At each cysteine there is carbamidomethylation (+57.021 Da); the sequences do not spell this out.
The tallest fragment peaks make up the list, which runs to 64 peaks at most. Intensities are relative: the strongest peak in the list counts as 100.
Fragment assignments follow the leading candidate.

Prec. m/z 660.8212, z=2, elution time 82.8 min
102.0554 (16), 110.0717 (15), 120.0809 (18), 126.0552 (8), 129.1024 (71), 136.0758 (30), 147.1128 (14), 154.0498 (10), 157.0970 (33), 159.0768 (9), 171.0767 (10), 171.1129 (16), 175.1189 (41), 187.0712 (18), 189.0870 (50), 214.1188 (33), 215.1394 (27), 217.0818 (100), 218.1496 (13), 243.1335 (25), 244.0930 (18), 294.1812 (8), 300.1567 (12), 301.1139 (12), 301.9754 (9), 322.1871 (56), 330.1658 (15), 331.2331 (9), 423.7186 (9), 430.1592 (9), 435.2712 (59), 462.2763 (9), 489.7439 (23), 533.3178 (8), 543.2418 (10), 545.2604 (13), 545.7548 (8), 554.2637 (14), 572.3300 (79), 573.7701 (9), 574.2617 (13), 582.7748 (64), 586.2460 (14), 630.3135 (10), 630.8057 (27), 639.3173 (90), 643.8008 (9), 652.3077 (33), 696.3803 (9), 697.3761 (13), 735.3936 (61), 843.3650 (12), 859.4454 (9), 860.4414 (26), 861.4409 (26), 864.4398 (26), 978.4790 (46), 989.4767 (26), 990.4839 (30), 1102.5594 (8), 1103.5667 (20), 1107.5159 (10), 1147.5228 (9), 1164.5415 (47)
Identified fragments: 175.1189 y1+ +R; 322.1871 y2+ +F; 435.2712 y3+ +L; 572.3300 y4+ +H; 735.3936 y5+ +Y; 864.4398 y6+ +E; 978.4790 y7+ +N; 489.7439 y7++; 1107.5159 y8+ +E; 554.2637 y8++; 1164.5415 y9+ +G; 582.7748 y9++; 157.0970 b1+ +[Carbamyl]-L; 214.1188 b2+ +G; 586.2460 b5+ +ENE; 573.7701 b9++; 423.7186 y6-H2O++; 545.2604 y8-H2O++; 545.7548 y8-NH3++; 1147.5228 y9-NH3+; 574.2617 y9-NH3++; 129.1024 a1+; 652.3077 precursor-NH3++; 159.0768 int GE-CO; 187.0712 int GE; 244.0930 int EN; 301.1139 int GEN; 430.1592 int GENE; 102.0554 imm E; 110.0717 imm H; 120.0809 imm F; 136.0758 imm Y
Ranking:
1. [Carbamyl]-LGENEYHLFR - 90%
Mods: carbamylation on the N-terminus | Chemical formula: C59H85N17O18 | Intensity explained: 58% | Bonds covered: 9 of 9 | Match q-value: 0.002 | Measured neutral mass: 1319.628 Da | Order not fixed by the main ion series: none

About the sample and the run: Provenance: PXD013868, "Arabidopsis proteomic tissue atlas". The sample is from Arabidopsis thaliana. Recorded for this sample: strain: Columbia-0; genotype: wild type. Protein digestion was performed with trypsin. The instrument in this experiment was Q Exactive HF; ions were fragmented by HCD.